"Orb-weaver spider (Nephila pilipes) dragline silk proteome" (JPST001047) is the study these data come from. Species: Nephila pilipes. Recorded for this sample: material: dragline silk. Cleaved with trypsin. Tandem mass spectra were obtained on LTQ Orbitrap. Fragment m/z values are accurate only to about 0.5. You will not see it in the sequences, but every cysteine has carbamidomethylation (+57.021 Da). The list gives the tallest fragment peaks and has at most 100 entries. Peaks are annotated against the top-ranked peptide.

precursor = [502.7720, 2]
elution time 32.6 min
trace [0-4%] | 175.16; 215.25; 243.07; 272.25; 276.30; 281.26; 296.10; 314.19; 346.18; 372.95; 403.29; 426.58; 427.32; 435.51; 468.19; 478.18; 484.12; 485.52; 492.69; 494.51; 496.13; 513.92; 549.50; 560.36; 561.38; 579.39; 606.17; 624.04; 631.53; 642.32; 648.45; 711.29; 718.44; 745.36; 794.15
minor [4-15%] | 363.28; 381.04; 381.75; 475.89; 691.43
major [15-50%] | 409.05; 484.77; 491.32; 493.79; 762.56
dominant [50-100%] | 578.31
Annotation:
* 276.30 = y2 +TR
* 363.28 = y3 +S
* 491.32 = y4 +Q
* 578.31 = y5 +S
* 691.43 = y6 +L
* 762.56 = y7 +A
* 381.75 = y7++
* 243.07 = b2 +EI
* 314.19 = b3 +A
* 427.32 = b4 +L
* 561.38 = y5-NH3
* 296.10 = b3-H2O
* 215.25 = a2
* 493.79 = precursor-H2O++
* 579.39 = y5 isotope
Sequence: EIALSQSTR (confidence 99%)
PTMs: none
Molecular formula: C41H73N13O16
Mass error: -0.4 ppm
Intensity explained: 65%
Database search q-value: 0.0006
Species: Nephila pilipes
Precursor neutral mass: 1003.529 Da
Order taken from the database: E1-I2, T8-R9